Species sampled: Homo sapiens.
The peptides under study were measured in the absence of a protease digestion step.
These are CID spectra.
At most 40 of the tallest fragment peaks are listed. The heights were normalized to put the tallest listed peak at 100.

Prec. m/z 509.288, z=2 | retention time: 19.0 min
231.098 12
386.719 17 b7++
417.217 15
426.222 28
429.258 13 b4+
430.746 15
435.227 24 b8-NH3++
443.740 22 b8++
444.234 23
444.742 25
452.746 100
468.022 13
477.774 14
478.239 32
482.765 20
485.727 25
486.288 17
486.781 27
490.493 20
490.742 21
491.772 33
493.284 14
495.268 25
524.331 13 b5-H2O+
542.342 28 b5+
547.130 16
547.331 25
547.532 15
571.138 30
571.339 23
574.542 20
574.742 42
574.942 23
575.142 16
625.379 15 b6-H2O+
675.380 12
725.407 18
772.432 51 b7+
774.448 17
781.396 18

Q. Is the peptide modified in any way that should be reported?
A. No, none to report.

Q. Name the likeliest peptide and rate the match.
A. GRSKLTENL
ID confidence: secure

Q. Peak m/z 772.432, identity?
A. The peak at m/z 772.432 belongs to b7+, i.e. the first 7 residues (GRSKLTE), charge 1+.